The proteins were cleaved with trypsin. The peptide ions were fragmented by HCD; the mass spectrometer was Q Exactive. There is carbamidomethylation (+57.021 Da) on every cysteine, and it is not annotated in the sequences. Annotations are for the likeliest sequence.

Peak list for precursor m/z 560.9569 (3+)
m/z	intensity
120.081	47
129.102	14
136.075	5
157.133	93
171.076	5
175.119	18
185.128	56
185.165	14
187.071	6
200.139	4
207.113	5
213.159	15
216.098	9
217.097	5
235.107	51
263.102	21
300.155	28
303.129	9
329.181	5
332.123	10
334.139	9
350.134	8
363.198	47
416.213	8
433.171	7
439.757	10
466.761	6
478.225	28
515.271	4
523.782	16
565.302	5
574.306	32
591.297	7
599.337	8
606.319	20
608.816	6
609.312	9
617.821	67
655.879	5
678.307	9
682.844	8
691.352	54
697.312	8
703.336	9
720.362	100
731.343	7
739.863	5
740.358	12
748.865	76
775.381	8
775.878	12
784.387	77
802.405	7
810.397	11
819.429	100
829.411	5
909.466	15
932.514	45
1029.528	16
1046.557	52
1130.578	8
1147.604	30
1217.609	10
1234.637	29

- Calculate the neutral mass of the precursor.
  1679.849 Da, from (m/z − 1.00728) × 3.

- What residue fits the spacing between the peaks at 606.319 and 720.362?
  The residue mass of asparagine (N) is 114.043, which matches the gap of 114.043.

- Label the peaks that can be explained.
  - 175.119: y_1
- 363.198: y_3
- 478.225: y_4
- 606.319: y_5
- 720.362: y_6
- 819.429: y_7
- 932.514: y_8
- 466.761: y_8++
- 1046.557: y_9
- 523.782: y_9++
- 1147.604: y_10
- 574.306: y_10++
- 1234.637: y_11
- 617.821: y_11++
- 691.352: y_12++
- 748.865: y_13++
- 784.387: y_14++
- 185.128: b_2
- 300.155: b_3
- 703.336: y_6-NH3
- 802.405: y_7-NH3
- 1029.528: y_9-NH3
- 515.271: y_9-NH3++
- 1130.578: y_10-NH3
- 565.302: y_10-H2O++
- 1217.609: y_11-NH3
- 608.816: y_11-H2O++
- 609.312: y_11-NH3++
- 682.844: y_12-NH3++
- 739.863: y_13-H2O++
- 740.358: y_13-NH3++
- 775.381: y_14-H2O++
- 775.878: y_14-NH3++
- 157.133: a_2
- 185.165: internal LV-CO
- 187.071: internal AD
- 207.113: internal FS-CO
- 213.159: internal LV
- 216.098: internal TN
- 217.097: internal FS-H2O
- 235.107: internal FS
- 263.102: internal DF
- 303.129: internal STN
- 329.181: internal TNL
- 332.123: internal DFS-H2O
- 334.139: internal ADF
- 350.134: internal DFS
- 416.213: internal STNL
- 120.081: F immonium

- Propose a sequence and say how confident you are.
  IADFSTNLVNKDSTR
Confidence: 0.99